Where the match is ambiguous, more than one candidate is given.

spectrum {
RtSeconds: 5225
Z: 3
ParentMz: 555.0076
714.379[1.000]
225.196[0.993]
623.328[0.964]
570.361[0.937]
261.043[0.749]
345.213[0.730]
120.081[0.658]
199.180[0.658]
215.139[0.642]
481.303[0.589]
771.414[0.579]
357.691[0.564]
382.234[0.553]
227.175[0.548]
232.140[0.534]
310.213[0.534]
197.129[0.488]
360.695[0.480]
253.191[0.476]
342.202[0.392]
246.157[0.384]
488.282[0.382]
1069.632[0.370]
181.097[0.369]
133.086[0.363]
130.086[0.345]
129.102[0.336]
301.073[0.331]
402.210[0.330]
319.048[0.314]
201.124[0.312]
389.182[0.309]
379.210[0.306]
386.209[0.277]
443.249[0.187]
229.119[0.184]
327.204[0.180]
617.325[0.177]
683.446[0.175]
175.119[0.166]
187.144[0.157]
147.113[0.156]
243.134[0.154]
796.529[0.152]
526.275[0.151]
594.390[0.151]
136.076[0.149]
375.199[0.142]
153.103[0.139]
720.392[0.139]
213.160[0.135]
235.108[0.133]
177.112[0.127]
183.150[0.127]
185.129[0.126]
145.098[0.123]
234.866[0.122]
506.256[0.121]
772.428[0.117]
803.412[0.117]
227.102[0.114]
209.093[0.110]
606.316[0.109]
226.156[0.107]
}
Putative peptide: [Delta:H(2)C(2)]-LLEVLSGEILPKPTK
Confidence: high, 90%
Modified residues: an acetaldehyde adduct on the N-terminus; Theoretical neutral mass: 1661.9968 Da; Precursor error: +2.5 ppm; Share of listed intensity explained: 30%; Bonds covered: 9 of 14; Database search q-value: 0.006; Neutral mass: 1662.001 Da; Residues whose order the peaks leave open: L1-L2, S6-E8, P11-K12, P13-T14
Annotation: 225.196 -> a2; 570.361 -> y5; 345.213 -> y3; 481.303 -> b4; 382.234 -> b3; 253.191 -> b2; 342.202 -> internal LEV; 1069.632 -> y10; 130.086 -> y1-17; 129.102 -> y1-18; 327.204 -> y3-18; 683.446 -> y6; 147.113 -> y1; 796.529 -> y7; 594.390 -> b5

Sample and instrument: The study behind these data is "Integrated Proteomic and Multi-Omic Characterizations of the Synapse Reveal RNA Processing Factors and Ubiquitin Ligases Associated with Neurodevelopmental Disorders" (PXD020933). Species listed for the study: Homo sapiens and Mus musculus. The study maps the composition of the excitatory synapse by proteomics of postsynaptic density (PSD) preparations from human iPSC-derived induced neurons and third-trimester fetal human cortex. It also maps the interactors of the neurodevelopmental disorder proteins CUL3 and DDX3X by immunoprecipitation from adult mouse cortex, with IgG as control. Recorded for this sample: strain: hiPSC-derived induced neurons; material: induced neurons; time: 3 weeks; extract: postsynaptic density fraction. Proteolysis was carried out with trypsin. Mass spectrometer: Q Exactive. Fragmentation method: HCD.